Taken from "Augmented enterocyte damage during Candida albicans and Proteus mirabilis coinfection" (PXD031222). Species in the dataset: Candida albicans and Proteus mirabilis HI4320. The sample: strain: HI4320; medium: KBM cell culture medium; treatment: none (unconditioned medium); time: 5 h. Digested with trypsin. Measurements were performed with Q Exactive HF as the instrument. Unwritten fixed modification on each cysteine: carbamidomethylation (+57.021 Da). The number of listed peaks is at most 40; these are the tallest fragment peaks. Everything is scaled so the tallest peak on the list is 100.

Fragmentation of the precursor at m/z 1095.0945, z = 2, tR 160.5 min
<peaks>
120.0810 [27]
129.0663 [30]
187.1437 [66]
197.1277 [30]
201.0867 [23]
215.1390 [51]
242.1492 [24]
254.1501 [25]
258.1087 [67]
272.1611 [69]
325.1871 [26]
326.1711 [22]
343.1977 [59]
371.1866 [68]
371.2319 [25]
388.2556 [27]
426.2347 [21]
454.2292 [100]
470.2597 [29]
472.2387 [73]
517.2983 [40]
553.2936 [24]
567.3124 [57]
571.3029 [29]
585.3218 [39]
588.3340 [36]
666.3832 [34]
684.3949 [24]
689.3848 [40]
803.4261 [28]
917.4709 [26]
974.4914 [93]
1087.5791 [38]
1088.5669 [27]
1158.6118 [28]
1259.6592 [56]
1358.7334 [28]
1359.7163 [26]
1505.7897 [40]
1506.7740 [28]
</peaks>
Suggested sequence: TLGAEIVFVTALGNNTAEQLK
Conf.: confident
Alternative assignments: -
Formula: C97H161N25O32
Theoretical neutral mass: 2188.1739 Da
Mass error: +0.2 ppm
Share of listed intensity explained: 85%
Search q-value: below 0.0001
Source protein: Phosphate acetyltransferase (pta, B4EZE0)
Protein positions: 127-147
Organism: Proteus mirabilis
Assignments: 120.0810 (immonium F); 129.0663 (internal-GA); 187.1437 (a2); 197.1277 (b2-H2O); 201.0867 (internal-AE); 215.1390 (b2); 242.1492 (internal-QL); 254.1501 (b3-H2O); 258.1087 (internal-EQ); 272.1611 (b3); 325.1871 (b4-H2O); 343.1977 (b4); 371.2319 (y3-NH3); 388.2556 (y3); 454.2292 (b5-H2O); 472.2387 (b5); 517.2983 (y4); 567.3124 (b6-H2O); 571.3029 (y5-NH3); 585.3218 (b6); 588.3340 (y5); 666.3832 (b7-H2O); 684.3949 (b7); 689.3848 (y6); 803.4261 (y7); 917.4709 (y8); 974.4914 (y9); 1087.5791 (y10); 1158.6118 (y11); 1259.6592 (y12); 1358.7334 (y13); 1505.7897 (y14)